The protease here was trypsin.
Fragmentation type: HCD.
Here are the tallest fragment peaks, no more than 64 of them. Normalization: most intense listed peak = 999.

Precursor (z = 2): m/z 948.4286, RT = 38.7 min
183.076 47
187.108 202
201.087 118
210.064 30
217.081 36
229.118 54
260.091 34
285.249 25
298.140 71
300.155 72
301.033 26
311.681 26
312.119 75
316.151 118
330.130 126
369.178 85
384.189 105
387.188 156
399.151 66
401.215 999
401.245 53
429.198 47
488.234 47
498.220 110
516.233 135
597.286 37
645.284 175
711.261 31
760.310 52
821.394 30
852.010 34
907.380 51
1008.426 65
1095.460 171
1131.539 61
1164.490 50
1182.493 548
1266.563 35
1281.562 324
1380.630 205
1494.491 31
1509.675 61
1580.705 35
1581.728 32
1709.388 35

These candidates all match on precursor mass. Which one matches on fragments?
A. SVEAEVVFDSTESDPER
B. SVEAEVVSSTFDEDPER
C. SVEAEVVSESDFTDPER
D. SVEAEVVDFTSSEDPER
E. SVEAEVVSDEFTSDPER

Candidate B: SVEAEVVSSTFDEDPER. Match counts for b and y ions: 10 for A, 15 for B, 11 for C, 11 for D and 11 for E.

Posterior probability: 99%
Peak identities: 183.08 = internal-EA-H2O, 187.11 = b2, 201.09 = internal-EA, 229.12 = internal-VE, 298.14 = b3-H2O, 300.16 = internal-VEA, 312.12 = internal-EAE-H2O, 316.15 = b3, 330.13 = internal-EAE, 369.18 = b4-H2O, 384.19 = y3-NH3, 387.19 = b4, 401.22 = y3, 429.20 = internal-VEAE, 488.23 = a5, 498.22 = b5-H2O, 516.23 = b5, 597.29 = b6-H2O, 645.28 = y5, 760.31 = y6, 907.38 = y7, 1008.43 = y8, 1095.46 = y9, 1164.49 = y10-H2O, 1182.49 = y10, 1281.56 = y11, 1380.63 = b13, 1509.68 = y13, 1580.71 = y14